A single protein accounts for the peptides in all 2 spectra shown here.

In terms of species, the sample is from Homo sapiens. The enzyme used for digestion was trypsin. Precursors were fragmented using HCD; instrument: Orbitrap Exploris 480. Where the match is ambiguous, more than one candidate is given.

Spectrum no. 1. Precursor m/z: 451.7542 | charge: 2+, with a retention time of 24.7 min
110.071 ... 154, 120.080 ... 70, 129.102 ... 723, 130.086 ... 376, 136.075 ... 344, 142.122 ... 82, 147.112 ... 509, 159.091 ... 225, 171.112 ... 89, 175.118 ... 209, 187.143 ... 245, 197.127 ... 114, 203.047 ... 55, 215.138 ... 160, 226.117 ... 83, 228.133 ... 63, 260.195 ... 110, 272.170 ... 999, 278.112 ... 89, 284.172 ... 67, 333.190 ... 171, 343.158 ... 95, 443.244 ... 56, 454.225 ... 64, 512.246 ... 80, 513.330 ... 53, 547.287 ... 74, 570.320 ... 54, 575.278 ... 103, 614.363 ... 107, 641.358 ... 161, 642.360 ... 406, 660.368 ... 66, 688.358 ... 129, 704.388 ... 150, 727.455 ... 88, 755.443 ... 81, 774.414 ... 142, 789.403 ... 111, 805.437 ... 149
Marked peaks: 129.10 [y1-H2O] | 130.09 [y1-NH3] | 147.11 [y1] | 159.09 [Imm-W] | 226.12 [b2-NH3] | 333.19 [y2] | 343.16 [int(NID)] | 443.24 [precursor-NH3^2+] | 454.23 [b4-NH3] | 547.29 [y4] | 570.32 [b5] | 642.36 [y5-H2O] | 660.37 [y5] | 774.41 [y6]
Interpretation: KNIDVWK - 99%

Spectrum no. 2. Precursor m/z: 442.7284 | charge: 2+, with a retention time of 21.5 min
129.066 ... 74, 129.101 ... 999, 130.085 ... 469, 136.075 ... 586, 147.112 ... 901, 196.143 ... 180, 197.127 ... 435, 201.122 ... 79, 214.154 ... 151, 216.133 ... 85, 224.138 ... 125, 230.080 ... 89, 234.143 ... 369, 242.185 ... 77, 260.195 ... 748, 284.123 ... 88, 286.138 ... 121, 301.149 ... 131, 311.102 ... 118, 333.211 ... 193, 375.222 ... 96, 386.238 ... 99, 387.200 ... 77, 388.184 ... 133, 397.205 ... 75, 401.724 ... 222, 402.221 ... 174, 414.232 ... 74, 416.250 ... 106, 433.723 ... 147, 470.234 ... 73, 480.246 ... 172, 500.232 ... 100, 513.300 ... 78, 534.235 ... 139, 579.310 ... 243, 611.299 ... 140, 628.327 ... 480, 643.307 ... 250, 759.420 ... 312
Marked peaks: 129.10 [y1-H2O] | 130.09 [y1-NH3] | 136.08 [Imm-Y] | 147.11 [y1] | 214.15 [a2] | 216.13 [y2-H2O] | 224.14 [b2-H2O] | 234.14 [y2] | 311.10 [int(YM(+15.99))] | 333.21 [y3] | 387.20 [b3-H2O] | 388.18 [b3-NH3] | 416.25 [y4-CH4SO] | 433.72 [precursor-H2O^2+] | 480.25 [y4] | 534.24 [b4-H2O] | 579.31 [y5-CH4SO] | 643.31 [y5]
Interpretation: QLYM(+15.99)VSK - 99%

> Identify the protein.
RNA cytosine C(5)-methyltransferase NSUN2 (NSUN2, Q08J23).

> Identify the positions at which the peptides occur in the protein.
KNIDVWK (279-285), QLYMVSK (559-565).

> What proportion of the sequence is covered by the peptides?
Out of 767 residues, 14; that is 2%.